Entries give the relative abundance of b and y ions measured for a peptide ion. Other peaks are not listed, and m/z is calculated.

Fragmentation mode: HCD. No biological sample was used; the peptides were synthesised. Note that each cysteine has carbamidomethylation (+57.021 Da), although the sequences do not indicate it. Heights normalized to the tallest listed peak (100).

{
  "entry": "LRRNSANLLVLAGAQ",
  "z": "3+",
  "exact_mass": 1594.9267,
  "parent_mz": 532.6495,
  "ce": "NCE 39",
  "msms": [[569.346,100,"b10^2+"],[519.812,97,"b9^2+"],[147.076,94,"y1"],[625.888,50,"b11^2+"],[689.917,38,"b13^2+"],[463.270,35,"b8^2+"],[661.407,19,"b12^2+"],[218.114,15,"y2"],[406.728,13,"b7^2+"],[275.135,3,"y3"],[725.436,3,"b14^2+"],[1137.685,3,"b10"],[1038.617,3,"b9"],[925.533,1,"b8"],[346.172,1,"y4"],[426.294,1,"b3"],[540.336,1,"b4"],[812.449,1,"b7"],[270.192,1,"b2"],[314.188,1,"b5^2+"],[270.672,1,"b4^2+"],[349.706,1,"b6^2+"],[1250.769,1,"b11"],[698.406,1,"b6"],[1378.828,1,"b13"],[459.256,1,"y5"],[627.369,1,"b5"]]
}

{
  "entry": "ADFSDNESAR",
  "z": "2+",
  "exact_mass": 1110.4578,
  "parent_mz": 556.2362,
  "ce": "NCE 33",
  "msms": [[778.333,100,"y7"],[691.301,52,"y6"],[576.274,35,"y5"],[925.401,30,"y8"],[187.071,19,"b2"],[333.188,18,"y3"],[462.231,11,"y4"],[463.204,11,"y8^2+"],[175.119,7,"y1"],[334.140,6,"b3"],[1040.428,5,"y9"],[246.156,5,"y2"],[421.172,2,"b4"],[389.670,2,"y7^2+"],[346.154,1,"y6^2+"],[288.640,1,"y5^2+"],[650.242,1,"b6"],[536.199,1,"b5"]]
}

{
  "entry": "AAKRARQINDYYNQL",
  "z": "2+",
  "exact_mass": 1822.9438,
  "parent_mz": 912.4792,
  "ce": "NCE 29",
  "msms": [[562.818,100,"b10^2+"],[782.903,14,"b13^2+"],[846.932,12,"b14^2+"],[1124.628,12,"b10"],[700.330,5,"y5"],[644.349,5,"b11^2+"],[1397.681,3,"y11"],[654.416,3,"b6"],[725.881,3,"b12^2+"],[505.304,3,"b9^2+"],[374.203,3,"y3"],[260.160,2,"y2"],[427.278,2,"b4"],[1450.755,2,"b12"]]
}

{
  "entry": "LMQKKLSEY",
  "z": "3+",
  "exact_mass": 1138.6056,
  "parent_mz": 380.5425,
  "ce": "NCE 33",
  "msms": [[182.081,100,"y1"],[629.380,12,"b5"],[767.430,11,"y6"],[245.132,10,"b2"],[639.335,7,"y5"],[373.190,5,"b3"],[513.768,4,"y8^2+"],[448.248,2,"y7^2+"],[315.194,2,"b5^2+"],[398.156,1,"y3"]]
}

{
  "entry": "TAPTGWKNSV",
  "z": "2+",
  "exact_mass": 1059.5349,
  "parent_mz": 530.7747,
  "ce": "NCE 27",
  "msms": [[444.732,100,"y8^2+"],[888.457,14,"y8"],[690.357,9,"y6"],[173.092,8,"b2"],[791.405,8,"y7"],[447.256,2,"y4"],[480.251,2,"y9^2+"],[205.118,2,"y2"],[633.336,1,"y5"],[118.086,1,"y1"],[943.463,1,"b9"],[396.206,1,"y7^2+"],[270.145,1,"b3"],[319.161,1,"y3"],[614.293,1,"b6"],[472.235,1,"b9^2+"],[856.431,1,"b8"],[428.214,1,"b5"],[371.193,1,"b4"],[959.495,1,"y9"]]
}

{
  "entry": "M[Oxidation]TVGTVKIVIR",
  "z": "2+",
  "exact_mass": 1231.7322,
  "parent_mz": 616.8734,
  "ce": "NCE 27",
  "msms": [[885.588,100,"y8"],[249.090,45,"b2"],[984.656,42,"y9"],[492.832,41,"y9^2+"],[175.119,39,"y1"],[348.159,30,"b3"],[628.450,23,"y5"],[828.567,22,"y7"],[727.519,18,"y6"],[500.355,17,"y4"],[846.475,14,"b8"],[443.298,13,"y8^2+"],[288.203,13,"y2"],[387.271,12,"y3"],[543.356,8,"y10^2+"]]
}

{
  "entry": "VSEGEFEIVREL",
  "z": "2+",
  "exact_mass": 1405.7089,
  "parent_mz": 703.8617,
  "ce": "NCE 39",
  "msms": [[905.509,100,"y7"],[1091.573,89,"y9"],[629.398,75,"y5"],[758.441,70,"y6"],[516.314,62,"y4"],[1307.648,50,"y11"],[417.246,43,"y3"],[1220.616,33,"y10"],[187.108,32,"b2"],[1034.552,20,"y8"],[373.172,3,"b4"],[132.102,3,"y1"],[261.145,3,"y2"],[502.214,3,"b5"],[1146.579,2,"b10"],[316.150,1,"b3"]]
}

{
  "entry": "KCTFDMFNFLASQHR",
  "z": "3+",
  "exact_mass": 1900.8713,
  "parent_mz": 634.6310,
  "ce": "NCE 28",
  "msms": [[598.306,100,"y5"],[711.390,45,"y6"],[527.268,40,"y4"],[1044.428,29,"b8"],[783.316,27,"b6"],[1191.496,18,"b9"],[858.458,17,"y7"],[596.252,14,"b9^2+"],[930.385,14,"b7"],[652.276,12,"b5"],[972.501,12,"y8"],[356.198,10,"y6^2+"],[887.395,9,"y14^2+"],[299.656,8,"y5^2+"],[522.718,8,"b8^2+"],[429.733,8,"y7^2+"],[312.178,8,"y2"],[175.119,7,"y1"],[807.380,7,"y13^2+"],[440.236,6,"y3"],[486.754,5,"y8^2+"],[465.696,4,"b7^2+"],[289.133,4,"b2"],[264.138,3,"y4^2+"],[625.809,3,"y10^2+"],[1119.569,3,"y9"],[560.288,3,"y9^2+"],[756.856,3,"y12^2+"],[537.249,2,"b4"],[683.322,2,"y11^2+"],[1304.580,2,"b10"],[390.181,1,"b3"],[864.387,1,"b14^2+"],[652.794,1,"b10^2+"],[392.162,1,"b6^2+"],[1250.610,1,"y10"],[1375.617,1,"b11"]]
}

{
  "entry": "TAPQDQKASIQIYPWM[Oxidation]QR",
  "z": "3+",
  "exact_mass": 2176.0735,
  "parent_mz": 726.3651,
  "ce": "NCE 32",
  "msms": [[733.345,100,"y5"],[669.337,65,"y10^2+"],[896.408,38,"y6"],[367.176,30,"y5^2+"],[1009.492,17,"y7"],[173.092,14,"b2"],[448.708,12,"y6^2+"],[636.292,9,"y4"],[1137.551,7,"y8"],[1003.002,6,"y16^2+"],[450.213,5,"y3"],[840.421,4,"b8"],[175.119,3,"y1"],[927.453,3,"b9"],[1040.537,3,"b10"],[303.178,3,"y2"],[584.801,3,"b11^2+"],[890.446,2,"y14^2+"],[641.289,2,"b6"],[771.402,2,"b14^2+"],[1168.596,2,"b11"],[1408.704,2,"y11"],[1337.667,2,"y10"],[954.475,2,"y15^2+"],[398.203,2,"b4"],[832.932,1,"y13^2+"]]
}

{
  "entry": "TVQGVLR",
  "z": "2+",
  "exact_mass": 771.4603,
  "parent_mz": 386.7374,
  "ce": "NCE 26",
  "msms": [[572.352,100,"y5"],[444.293,30,"y4"],[201.123,23,"b2"],[175.119,8,"y1"],[386.203,8,"b4"],[286.679,6,"y5^2+"],[288.203,4,"y2"],[336.214,3,"y6^2+"],[329.182,2,"b3"],[671.420,2,"y6"],[387.271,2,"y3"]]
}

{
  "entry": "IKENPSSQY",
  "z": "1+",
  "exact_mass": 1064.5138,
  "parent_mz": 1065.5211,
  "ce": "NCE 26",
  "msms": [[581.257,100,"y5"],[884.447,69,"b8"],[695.299,35,"y6"],[756.389,23,"b7"],[485.272,20,"b4"],[669.357,19,"b6"],[824.342,11,"y7"]]
}

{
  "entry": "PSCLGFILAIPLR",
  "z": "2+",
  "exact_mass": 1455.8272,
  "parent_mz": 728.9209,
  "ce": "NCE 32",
  "msms": [[999.635,100,"y9"],[682.461,47,"y6"],[385.256,41,"y3"],[795.545,36,"y7"],[345.123,34,"b3"],[1112.719,28,"y10"],[569.377,24,"y5"],[942.614,24,"y8"],[1272.750,17,"y11"],[662.297,16,"b6"],[1359.782,16,"y12"],[498.340,14,"y4"],[175.119,13,"y1"],[775.381,7,"b7"],[1072.586,5,"b10"],[185.092,5,"b2"]]
}